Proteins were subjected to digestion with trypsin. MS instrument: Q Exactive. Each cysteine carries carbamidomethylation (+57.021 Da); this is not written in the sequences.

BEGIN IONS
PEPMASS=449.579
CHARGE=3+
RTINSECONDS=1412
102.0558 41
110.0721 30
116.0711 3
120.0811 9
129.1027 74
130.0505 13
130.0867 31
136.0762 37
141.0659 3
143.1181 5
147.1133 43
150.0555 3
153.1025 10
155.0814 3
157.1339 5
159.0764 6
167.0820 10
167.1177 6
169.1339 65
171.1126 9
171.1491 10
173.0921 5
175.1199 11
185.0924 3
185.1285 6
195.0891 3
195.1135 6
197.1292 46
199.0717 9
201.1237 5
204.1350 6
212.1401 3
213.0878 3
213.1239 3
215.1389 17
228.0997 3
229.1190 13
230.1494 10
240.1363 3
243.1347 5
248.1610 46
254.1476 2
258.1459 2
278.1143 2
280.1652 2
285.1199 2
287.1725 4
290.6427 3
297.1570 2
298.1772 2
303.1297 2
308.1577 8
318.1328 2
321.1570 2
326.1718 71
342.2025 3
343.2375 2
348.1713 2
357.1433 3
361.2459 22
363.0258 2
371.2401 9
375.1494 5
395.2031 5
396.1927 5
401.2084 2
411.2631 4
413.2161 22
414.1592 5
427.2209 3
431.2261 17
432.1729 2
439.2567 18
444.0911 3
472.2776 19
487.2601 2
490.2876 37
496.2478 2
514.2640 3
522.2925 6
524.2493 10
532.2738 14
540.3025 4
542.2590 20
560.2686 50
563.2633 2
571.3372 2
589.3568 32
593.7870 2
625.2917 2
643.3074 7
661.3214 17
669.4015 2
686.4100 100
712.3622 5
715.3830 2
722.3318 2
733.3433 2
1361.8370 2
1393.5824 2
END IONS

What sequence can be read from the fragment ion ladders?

Given a precursor m/z of 449.579 and a charge of 3+, the neutral mass equals 1345.715 Da.

y ions read from the C-terminal end; the starting point is water plus a proton (19.018):
y1 147.1133: +128.0955 = K
y2 248.1610: +101.0477 = T
y3 361.2459: +113.0849 = L/I
y4 490.2876: +129.0417 = E
y5 589.3568: +99.0692 = V
y6 686.4100: +97.0532 = P
Gap from the last y ion to MH+: 660.31 = an open gap

Reading the b ions from the N-terminus, with a proton (1.007) as the start:
b? 287.1725: +286.1652 = an open gap
b? 431.2261: +144.0536 = tentatively G + S, order unknown
b? 560.2686: +129.0425 = E
b? 661.3214: +101.0528 = T

Together the steps give [gap 286.1652][gap 144.0536]ETPVELTK, with each open stretch written as its mass. I and L are not distinguished.

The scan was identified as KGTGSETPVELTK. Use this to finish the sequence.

286.1652: KGT, 286.164 by calculation
144.0536: GS, 144.053 by calculation
Total: 1345.709 Da calculated, 1345.715 Da from the precursor.

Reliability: very strong, 98%
Marked peaks: 102.0558 = imm E, 116.0711 = y2-NH3(2+), 129.1027 = y1-H2O, 130.0867 = y1-NH3, 147.1133 = y1, 230.1494 = y2-H2O, 248.1610 = y2, 280.1652 = int TPV-H2O, 287.1725 = b3, 298.1772 = int TPV, 303.1297 = int GTGS, 318.1328 = int SET, 326.1718 = int PVE, 342.2025 = int VEL, 343.2375 = y3-H2O, 361.2459 = y3, 375.1494 = int TGSE, 413.2161 = b5-H2O, 427.2209 = int ETPV, 431.2261 = b5, 439.2567 = int PVEL, 472.2776 = y4-H2O, 490.2876 = y4, 532.2738 = a6, 540.3025 = int PVELT, 542.2590 = b6-H2O, 560.2686 = b6, 589.3568 = y5, 643.3074 = b7-H2O, 661.3214 = b7, 686.4100 = y6